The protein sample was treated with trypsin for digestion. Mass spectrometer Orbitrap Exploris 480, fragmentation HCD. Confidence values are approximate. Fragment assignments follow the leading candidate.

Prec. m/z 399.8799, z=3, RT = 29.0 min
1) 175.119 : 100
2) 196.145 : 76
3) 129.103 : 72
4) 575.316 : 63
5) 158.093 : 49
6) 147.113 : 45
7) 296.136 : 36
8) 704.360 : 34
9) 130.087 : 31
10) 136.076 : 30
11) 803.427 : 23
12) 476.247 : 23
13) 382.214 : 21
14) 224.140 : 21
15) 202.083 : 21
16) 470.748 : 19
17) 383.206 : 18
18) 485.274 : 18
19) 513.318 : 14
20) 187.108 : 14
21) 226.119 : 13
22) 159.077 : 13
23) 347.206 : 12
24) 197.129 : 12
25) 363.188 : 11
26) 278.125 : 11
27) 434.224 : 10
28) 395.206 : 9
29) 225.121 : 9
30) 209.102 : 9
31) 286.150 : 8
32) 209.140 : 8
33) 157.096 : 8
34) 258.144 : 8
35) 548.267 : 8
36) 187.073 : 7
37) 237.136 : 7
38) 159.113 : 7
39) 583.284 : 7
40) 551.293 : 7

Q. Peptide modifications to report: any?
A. No reportable modification.

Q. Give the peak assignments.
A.
y1-H2O 129.103
y1 147.113
SAH internal 296.136
y7 704.360
y1-NH3 130.087
y8 803.427
y9(2+) 470.748
b2 187.108
y3 363.188
SAH-H2O internal 278.125
y4 434.224
b4 395.206
y4-NH3(2+) 209.102
b3 258.144
y5 548.267
a2 159.113
b6 551.293

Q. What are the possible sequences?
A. VSAHVGVNASEK
Match confidence: high, 99%

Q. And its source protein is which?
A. Uncharacterized protein (A0A8R2R0R9), residues 197 to 208; number of other genes with the same peptide: 5.

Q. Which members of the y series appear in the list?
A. y1, y3, y4, y5, y7, y8 and y9.